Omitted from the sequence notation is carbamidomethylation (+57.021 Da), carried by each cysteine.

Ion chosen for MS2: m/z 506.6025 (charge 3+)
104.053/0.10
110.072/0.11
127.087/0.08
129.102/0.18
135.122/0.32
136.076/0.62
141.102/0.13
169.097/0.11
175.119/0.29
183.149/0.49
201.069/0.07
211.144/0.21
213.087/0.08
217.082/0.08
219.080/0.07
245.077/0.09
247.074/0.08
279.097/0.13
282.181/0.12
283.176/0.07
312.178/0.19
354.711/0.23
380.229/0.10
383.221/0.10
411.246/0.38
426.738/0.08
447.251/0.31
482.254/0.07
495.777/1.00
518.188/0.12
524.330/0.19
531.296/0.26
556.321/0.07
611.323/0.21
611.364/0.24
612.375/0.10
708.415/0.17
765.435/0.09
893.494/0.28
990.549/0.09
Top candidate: MDPIAPPGKPQNPR
ID confidence: 0.90
Other contenders: none
PTMs: none
Matched intensity: 38%
Backbone bonds with an ion: 6 of 13
Protein match: Titin (Ttn, A2ASS6)
Location: 31816-31829
Taxon: Mus musculus
Measured neutral mass: 1516.786 Da
Order not fixed by the main ion series: M1-D2, P3-I4, P7-K9, P10-P13
Peak identities:
104.053  imm M
175.119  y_1
219.080  a_2
247.074  b_2
282.181  int PIA
283.176  int PGK
380.229  int PPGK
447.251  y_8 2+
495.777  y_9 2+
531.296  y_10 2+
611.323  y_5
893.494  y_8
990.549  y_9

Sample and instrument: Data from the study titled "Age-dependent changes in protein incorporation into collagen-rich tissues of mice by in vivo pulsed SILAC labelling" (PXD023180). Organism: Mus musculus. The sample: treatment: pulsed SILAC heavy lysine diet. Peptides were generated by digestion with trypsin. The experiment used HCD for fragmentation.